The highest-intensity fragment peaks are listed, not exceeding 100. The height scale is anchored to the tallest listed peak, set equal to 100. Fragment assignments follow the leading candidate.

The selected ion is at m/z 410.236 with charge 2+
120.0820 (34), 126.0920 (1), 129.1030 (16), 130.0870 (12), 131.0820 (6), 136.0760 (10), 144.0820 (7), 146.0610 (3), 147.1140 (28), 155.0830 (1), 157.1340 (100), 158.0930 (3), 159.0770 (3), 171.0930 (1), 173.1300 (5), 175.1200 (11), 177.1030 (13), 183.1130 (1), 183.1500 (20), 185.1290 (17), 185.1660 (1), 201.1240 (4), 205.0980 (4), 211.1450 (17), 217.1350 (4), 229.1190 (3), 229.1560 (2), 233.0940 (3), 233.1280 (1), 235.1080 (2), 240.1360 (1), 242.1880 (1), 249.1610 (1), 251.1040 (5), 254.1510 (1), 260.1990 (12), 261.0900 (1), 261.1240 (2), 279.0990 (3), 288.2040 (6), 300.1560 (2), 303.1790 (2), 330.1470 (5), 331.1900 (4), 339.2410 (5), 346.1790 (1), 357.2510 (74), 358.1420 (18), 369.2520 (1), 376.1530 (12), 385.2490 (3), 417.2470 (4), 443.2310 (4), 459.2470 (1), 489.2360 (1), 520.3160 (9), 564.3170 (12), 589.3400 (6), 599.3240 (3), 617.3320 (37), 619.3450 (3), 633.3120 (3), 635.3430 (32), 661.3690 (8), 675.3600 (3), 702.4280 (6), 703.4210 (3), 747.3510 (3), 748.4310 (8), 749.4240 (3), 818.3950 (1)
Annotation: 129.1030 = y1-H2O+ | 130.0870 = y1-NH3+ | 136.0760 = imm. Y | 147.1140 = y1+ | 157.1340 = a2+ | 183.1500 = int(PL-CO) | 185.1290 = b2+ | 201.1240 = int(LS[+27.9949]-CO) | 211.1450 = int(PL) | 229.1190 = int(LS[+27.9949]) | 233.1280 = int(YP-CO) | 242.1880 = y2-H2O+ | 251.1040 = int(S[+27.9949]Y-CO) | 260.1990 = y2+ | 261.0900 = int(S[+27.9949]Y-H2O) | 261.1240 = int(YP) | 279.0990 = int(S[+27.9949]Y) | 300.1560 = b3+ | 339.2410 = y3-H2O+ | 357.2510 = y3+ | 358.1420 = int(S[+27.9949]YP-H2O) | 376.1530 = int(S[+27.9949]YP) | 489.2360 = int(LS[+27.9949]YP) | 520.3160 = y4+ | 617.3320 = y5-H2O+ | 635.3430 = y5+ | 748.4310 = y6+
Possible peptides: {"ALS[+27.9949]YPLK": 0.90}
Modified residues: formylation on S3; Molecular formula: C39H62N8O11; Theoretical neutral mass: 818.4538 Da; Backbone bonds with an ion: 6 of 6; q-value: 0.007; Order taken from the database: none

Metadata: Species: Arabidopsis thaliana. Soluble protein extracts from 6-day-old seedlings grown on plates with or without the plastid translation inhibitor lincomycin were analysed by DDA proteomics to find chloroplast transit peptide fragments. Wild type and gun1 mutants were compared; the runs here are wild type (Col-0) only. Experimental condition: strain: Col-0; genotype: wild type; material: seedlings (cotyledons); treatment: none (no lincomycin); time: 6 days after sowing; extract: soluble protein fraction. Protein cleavage by trypsin. Measurements were performed with Q Exactive as the instrument.